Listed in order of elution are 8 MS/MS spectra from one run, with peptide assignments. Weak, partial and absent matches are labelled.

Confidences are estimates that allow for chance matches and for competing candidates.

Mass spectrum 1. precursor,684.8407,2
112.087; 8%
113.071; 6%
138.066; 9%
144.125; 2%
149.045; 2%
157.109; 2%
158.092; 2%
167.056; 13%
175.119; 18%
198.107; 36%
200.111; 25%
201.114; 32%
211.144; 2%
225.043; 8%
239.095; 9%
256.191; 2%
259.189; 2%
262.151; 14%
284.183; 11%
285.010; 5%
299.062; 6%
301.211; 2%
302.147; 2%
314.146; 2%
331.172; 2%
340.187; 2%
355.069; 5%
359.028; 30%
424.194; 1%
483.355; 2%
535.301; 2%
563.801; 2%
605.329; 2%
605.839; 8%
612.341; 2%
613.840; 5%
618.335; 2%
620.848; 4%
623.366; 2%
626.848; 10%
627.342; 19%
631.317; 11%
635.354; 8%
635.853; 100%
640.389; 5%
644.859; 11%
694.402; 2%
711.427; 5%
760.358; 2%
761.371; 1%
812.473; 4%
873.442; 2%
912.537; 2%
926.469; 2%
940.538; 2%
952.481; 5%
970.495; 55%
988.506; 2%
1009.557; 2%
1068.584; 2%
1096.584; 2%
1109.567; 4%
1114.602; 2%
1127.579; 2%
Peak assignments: 175.119 y1 +R, 262.151 y2 +S, 301.211 b1 +[+144.1021]-R, 640.389 b4 +PLE, 711.427 b5 +A, 812.473 b6 +T, 940.538 b7 +Q, 157.109 y1-H2O, 158.092 y1-NH3, 331.172 y3-H3PO4, 631.317 y6-H3PO4, 760.358 y7-H3PO4, 873.442 y8-H3PO4, 970.495 y9-H3PO4, 623.366 b4-NH3, 694.402 b5-NH3, 1009.557 b8-H3PO4, 1096.584 b9-H3PO4, 483.355 a3, 912.537 a7, 635.853 p-H3PO4 2+, 211.144 internal PL, 340.187 internal PLE, 112.087 immonium R-NH3
Peptide candidates:
- [+144.1021]-RPLEATQS[+79.9663]SR [0.95]
Monoisotopic mass: 1367.6680 Da | Error: -0.9 ppm | Precursor neutral mass: 1367.667 Da | Order not fixed by the main ion series: P2-E4

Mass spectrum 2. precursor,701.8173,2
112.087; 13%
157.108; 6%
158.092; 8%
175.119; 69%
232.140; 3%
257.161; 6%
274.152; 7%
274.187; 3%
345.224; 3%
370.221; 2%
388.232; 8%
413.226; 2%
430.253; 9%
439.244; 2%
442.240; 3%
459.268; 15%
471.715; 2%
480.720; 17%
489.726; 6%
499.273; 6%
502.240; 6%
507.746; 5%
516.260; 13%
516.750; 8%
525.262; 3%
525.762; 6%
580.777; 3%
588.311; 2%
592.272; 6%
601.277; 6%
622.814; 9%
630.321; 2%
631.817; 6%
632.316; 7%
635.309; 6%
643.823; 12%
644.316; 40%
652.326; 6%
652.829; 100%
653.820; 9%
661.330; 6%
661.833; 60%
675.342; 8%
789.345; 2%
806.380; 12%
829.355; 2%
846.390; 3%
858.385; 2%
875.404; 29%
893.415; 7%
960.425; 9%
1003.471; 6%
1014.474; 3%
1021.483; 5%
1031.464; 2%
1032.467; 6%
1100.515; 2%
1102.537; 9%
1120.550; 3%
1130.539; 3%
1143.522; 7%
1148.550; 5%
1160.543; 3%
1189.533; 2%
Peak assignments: 175.119 y1 +R, 274.187 y2 +V, 345.224 y3 +A, 459.268 y4 +N, 588.311 y5 +E, 675.342 y6 +S, 806.380 y7 +M, 274.152 b1 +[+144.1021]-E, 430.253 b2 +R, 157.108 y1-H2O, 158.092 y1-NH3, 257.161 y2-NH3, 442.240 y4-NH3, 875.404 y8-H3PO4, 516.260 y9-H3PO4 2+, 413.226 b2-NH3, 499.273 b3-H3PO4, 630.321 b4-H3PO4, 846.390 b6-H3PO4, 960.425 b7-H3PO4, 480.720 b7-H3PO4 2+, 1031.464 b8-H3PO4, 1130.539 b9-H3PO4, 652.829 p-H3PO4 2+, 112.087 immonium R-NH3
Peptide candidates:
- [+144.1021]-ERS[+79.9663]MSENAVR [0.99]
Monoisotopic mass: 1401.6194 Da | Error: +0.5 ppm | Precursor neutral mass: 1401.620 Da | Order not fixed by the main ion series: none

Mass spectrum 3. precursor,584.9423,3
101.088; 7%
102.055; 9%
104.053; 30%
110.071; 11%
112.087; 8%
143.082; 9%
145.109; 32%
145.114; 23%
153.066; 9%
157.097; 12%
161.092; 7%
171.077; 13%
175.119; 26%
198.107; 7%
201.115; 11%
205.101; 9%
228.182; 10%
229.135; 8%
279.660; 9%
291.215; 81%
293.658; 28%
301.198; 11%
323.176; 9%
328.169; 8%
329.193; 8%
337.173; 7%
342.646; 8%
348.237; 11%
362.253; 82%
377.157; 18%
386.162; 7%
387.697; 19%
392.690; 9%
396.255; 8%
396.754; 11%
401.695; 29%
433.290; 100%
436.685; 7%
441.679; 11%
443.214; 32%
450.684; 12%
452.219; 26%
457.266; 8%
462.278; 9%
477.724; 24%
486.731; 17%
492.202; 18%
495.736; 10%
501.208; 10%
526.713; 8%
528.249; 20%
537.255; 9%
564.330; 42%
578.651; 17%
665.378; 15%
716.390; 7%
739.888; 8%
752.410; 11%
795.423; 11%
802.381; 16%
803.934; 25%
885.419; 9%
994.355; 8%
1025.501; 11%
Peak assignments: 291.215 y1 +K[+144.1021], 362.253 y2 +A, 433.290 y3 +A, 564.330 y4 +M, 665.378 y5 +T, 752.410 y6 +S, 342.646 b4 2+, 386.162 b5 2+ +S, 450.684 b6 2+ +E, 501.208 b7 2+ +T, 457.266 b3-H3PO4, 229.135 b3-H3PO4 2+, 293.658 b4-H3PO4 2+, 337.173 b5-H3PO4 2+, 377.157 b5-H2O 2+, 802.381 b6-H3PO4, 401.695 b6-H3PO4 2+, 441.679 b6-H2O 2+, 452.219 b7-H3PO4 2+, 492.202 b7-H2O 2+, 495.736 b8-H3PO4 2+, 143.082 internal AA, 102.055 immonium E, 104.053 immonium M, 112.087 immonium R-NH3, 145.109 whole tag
Peptide candidates:
- [+144.1021]-SRS[+79.9663]ESETSTMAAK[+144.1021] [0.55]
- [+144.1021]-S[+79.9663]RSESETSTMAAK[+144.1021] [0.45]
Precursor neutral mass: 1751.805 Da

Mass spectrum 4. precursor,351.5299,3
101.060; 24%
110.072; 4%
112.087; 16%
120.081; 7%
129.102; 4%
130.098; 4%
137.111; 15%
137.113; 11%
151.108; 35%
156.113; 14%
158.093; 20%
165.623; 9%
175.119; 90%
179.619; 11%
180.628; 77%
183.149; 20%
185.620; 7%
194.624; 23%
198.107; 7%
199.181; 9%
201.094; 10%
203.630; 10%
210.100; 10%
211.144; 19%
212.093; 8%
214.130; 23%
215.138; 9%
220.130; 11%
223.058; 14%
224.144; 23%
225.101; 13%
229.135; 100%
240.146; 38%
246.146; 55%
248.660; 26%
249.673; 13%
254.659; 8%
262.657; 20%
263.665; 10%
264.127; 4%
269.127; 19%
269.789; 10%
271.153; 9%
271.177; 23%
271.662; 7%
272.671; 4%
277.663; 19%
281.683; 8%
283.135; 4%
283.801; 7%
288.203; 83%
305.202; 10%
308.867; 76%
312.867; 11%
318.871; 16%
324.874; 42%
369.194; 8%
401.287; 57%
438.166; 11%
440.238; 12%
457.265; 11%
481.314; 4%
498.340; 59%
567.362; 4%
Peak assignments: 175.119 y1 +R, 288.203 y2 +L, 401.287 y3 +L, 498.340 y4 +P, 249.673 y4 2+, 151.108 b1 2+ +[+144.1021]-R, 194.624 b2 2+ +S, 158.093 y1-NH3, 271.177 y2-NH3, 481.314 y4-NH3, 567.362 y5-H3PO4, 185.620 b2-H2O 2+, 457.265 b3-H3PO4, 229.135 b3-H3PO4 2+, 277.663 b4-H3PO4 2+, 318.871 p-H3PO4 3+, 183.149 internal PL-CO, 211.144 internal PL, 112.087 immonium R-NH3
Peptide candidates:
- [+144.1021]-RSS[+79.9663]PLLR [0.90]
- [+144.1021]-RS[+79.9663]SPLLR [0.10]
Monoisotopic mass: 1051.5661 Da | Error: +1.7 ppm | Precursor neutral mass: 1051.568 Da | Order not fixed by the main ion series: none

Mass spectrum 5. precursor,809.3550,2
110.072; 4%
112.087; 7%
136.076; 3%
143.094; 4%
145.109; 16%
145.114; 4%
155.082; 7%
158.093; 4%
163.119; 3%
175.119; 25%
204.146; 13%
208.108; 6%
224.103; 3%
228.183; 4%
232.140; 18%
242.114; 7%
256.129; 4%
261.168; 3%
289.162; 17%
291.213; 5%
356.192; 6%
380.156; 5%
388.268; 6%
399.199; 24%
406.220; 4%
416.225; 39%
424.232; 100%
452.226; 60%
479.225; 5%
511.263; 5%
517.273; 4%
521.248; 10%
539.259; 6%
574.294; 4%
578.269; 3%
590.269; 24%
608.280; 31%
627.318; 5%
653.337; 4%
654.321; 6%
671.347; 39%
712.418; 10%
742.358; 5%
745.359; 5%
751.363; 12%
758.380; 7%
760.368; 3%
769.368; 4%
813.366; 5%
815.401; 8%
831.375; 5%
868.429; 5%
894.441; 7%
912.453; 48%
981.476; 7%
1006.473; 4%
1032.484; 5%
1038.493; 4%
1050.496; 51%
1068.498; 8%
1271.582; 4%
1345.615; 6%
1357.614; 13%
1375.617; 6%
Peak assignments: 175.119 y1 +R, 416.225 y4 +PGS, 517.273 y5 +T, 574.294 y6 +G, 671.347 y7 +P, 758.380 y8 +S, 815.401 y9 +G, 912.453 y10 +P, 232.140 b1 +[+144.1021]-S, 289.162 b2 +G, 452.226 b3 +Y, 539.259 b4 +S, 158.093 y1-NH3, 399.199 y4-NH3, 653.337 y7-H2O, 654.321 y7-NH3, 894.441 y10-H2O, 981.476 y11-H3PO4, 1068.498 y12-H3PO4, 521.248 b4-H2O, 608.280 b5-H3PO4, 1345.615 b14-H3PO4, 204.146 a1, 261.168 a2, 424.232 a3, 511.263 a4, 760.368 p-H3PO4 2+, 155.082 internal PG, 224.103 internal PGS-H2O, 242.114 internal PGS, 256.129 internal PGT, 112.087 immonium R-NH3, 136.076 immonium Y, 145.109 whole tag
Peptide candidates:
- [+144.1021]-SGYSS[+79.9663]PGSPGTPGSR [0.99]
Monoisotopic mass: 1616.6954 Da | Error: +0.1 ppm | Precursor neutral mass: 1616.695 Da | Order not fixed by the main ion series: P12-S14

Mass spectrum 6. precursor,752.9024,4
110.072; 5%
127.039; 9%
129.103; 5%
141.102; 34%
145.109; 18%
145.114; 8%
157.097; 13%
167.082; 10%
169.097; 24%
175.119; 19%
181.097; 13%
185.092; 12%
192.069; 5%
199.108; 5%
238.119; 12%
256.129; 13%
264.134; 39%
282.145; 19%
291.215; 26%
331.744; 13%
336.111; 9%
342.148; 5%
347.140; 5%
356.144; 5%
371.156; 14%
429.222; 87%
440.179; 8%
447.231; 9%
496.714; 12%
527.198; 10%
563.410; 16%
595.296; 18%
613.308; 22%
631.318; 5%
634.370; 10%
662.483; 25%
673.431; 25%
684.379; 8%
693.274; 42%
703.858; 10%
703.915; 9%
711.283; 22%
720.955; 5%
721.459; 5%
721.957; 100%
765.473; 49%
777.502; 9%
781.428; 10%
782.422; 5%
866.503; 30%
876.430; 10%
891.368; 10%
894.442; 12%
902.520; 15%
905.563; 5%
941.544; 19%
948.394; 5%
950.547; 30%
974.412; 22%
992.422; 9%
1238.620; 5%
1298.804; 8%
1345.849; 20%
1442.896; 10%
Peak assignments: 291.215 y1 +K[+144.1021], 563.410 y2 +K[+144.1021], 662.483 y3 +V, 331.744 y3 2+, 777.502 y4 +D, 905.563 y5 +Q, 1345.849 y8 +PAK[+144.1021], 673.431 y8 2+, 1442.896 y9 +P, 721.957 y9 2+, 765.473 y10 2+ +S, 866.503 y12 2+ +SD, 950.547 y14 2+ +PA, 527.198 b3 +[+144.1021]-SS[+79.9663]Q, 711.283 b5 +PS, 941.544 y14-H2O 2+, 429.222 b3-H3PO4, 613.308 b5-H3PO4, 693.274 b5-H2O, 891.368 b7-H2O, 992.422 b8-H2O, 141.102 internal PA-CO, 157.097 internal PS-CO, 167.082 internal PS-H2O, 169.097 internal PA, 181.097 internal PT-H2O, 185.092 internal PS, 199.108 internal PT, 238.119 internal PAS-H2O, 256.129 internal PAS, 264.134 internal PSP-H2O, 282.145 internal PSP, 371.156 internal PASD, 684.379 internal PAK[+144.1021]QD, 781.428 internal PPAK[+144.1021]QD, 145.109 whole tag
Peptide candidates:
- [+144.1021]-SS[+79.9663]QPSPTTVPASDSPPAK[+144.1021]QDVK[+144.1021]K[+144.1021] [0.70]
- [+144.1021]-S[+79.9663]SQPSPTTVPASDSPPAK[+144.1021]QDVK[+144.1021]K[+144.1021] [0.25]
Precursor neutral mass: 3007.580 Da

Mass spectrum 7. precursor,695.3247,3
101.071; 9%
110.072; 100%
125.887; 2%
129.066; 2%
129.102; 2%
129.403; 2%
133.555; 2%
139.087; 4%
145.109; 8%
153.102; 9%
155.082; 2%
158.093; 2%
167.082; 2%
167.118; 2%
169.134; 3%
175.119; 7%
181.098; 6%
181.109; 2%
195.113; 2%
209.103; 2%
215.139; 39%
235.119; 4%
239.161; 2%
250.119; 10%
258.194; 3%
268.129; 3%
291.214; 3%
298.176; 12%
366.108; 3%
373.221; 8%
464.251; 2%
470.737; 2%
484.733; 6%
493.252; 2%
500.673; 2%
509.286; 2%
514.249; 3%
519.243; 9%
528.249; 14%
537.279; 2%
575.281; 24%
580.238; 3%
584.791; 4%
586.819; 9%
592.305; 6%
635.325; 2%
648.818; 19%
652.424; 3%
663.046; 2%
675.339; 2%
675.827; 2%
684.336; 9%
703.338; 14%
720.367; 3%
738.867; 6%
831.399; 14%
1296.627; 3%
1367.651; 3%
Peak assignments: 215.139 y2 +PV, 580.238 y5 +PST[+79.9663], 258.194 b1 +[+144.1021]-L, 373.221 b2 +D, 575.281 b4 +SD, 703.338 b5 +Q, 831.399 b6 +Q, 484.733 b7 2+ +H, 528.249 b8 2+ +S, 584.791 b9 2+ +L, 1296.627 b10 +Q, 648.818 b10 2+, 684.336 b11 2+ +A, 298.176 y3-H3PO4, 519.243 b8-H2O 2+, 675.339 b11-H2O 2+, 675.827 b11-NH3 2+, 181.109 internal AH-CO, 209.103 internal AH, 235.119 internal HP, 366.108 internal PST[+79.9663], 101.071 immonium Q, 110.072 immonium H, 145.109 whole tag
Peptide candidates:
- [+144.1021]-LDSDQQHSLQAHPST[+79.9663]PV [0.85]
- [+144.1021]-LDSDQQHSLQAHPS[+79.9663]TPV [0.10]
Monoisotopic mass: 2082.9493 Da | Error: +1.4 ppm | Precursor neutral mass: 2082.952 Da | Order not fixed by the main ion series: S3-D4, P13-T15, P16-V17

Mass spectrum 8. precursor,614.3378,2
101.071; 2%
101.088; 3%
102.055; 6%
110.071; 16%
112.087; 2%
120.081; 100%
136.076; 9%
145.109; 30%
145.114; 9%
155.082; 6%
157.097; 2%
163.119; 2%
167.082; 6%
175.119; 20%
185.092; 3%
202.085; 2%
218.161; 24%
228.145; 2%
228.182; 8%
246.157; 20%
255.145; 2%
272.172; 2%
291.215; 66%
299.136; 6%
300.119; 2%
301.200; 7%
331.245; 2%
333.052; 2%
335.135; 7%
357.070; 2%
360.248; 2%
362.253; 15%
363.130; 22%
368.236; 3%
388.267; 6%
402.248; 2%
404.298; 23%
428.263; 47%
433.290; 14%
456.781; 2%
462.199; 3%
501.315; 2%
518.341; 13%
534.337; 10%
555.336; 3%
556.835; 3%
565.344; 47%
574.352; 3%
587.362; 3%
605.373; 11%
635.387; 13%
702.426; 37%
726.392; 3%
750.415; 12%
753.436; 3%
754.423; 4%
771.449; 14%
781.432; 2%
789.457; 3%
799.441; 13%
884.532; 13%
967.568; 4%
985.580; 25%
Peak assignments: 291.215 y1 +K[+144.1021], 404.298 y2 +L, 518.341 y3 +N, 605.373 y4 +S, 702.426 y5 +P, 246.157 b1 +[+144.1021]-T, 501.315 y3-NH3, 587.362 y4-H2O, 771.449 y6-H3PO4, 884.532 y7-H3PO4, 428.263 b3-H3PO4, 726.392 b6-H3PO4, 218.161 a1, 331.245 a2, 565.344 p-H3PO4 2+, 157.097 internal PS-CO, 167.082 internal PS-H2O, 185.092 internal PS, 299.136 internal PSN, 145.109 whole tag
Peptide candidates:
- [+144.1021]-TLS[+79.9663]PSNLK[+144.1021] [0.90]
Monoisotopic mass: 1226.6515 Da | Error: +7.7 ppm | Precursor neutral mass: 1226.661 Da | Order not fixed by the main ion series: L2-S3

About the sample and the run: The sample was prepared from Mus musculus. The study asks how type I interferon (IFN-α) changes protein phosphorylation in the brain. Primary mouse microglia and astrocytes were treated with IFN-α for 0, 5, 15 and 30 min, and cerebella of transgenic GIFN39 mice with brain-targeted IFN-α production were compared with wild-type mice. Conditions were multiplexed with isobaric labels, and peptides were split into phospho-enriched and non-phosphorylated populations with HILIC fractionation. Sample conditions: material: primary astrocytes; extract: singly phosphorylated peptides; fraction: 2. Protein cleavage by trypsin. The mass spectrometer was Q Exactive.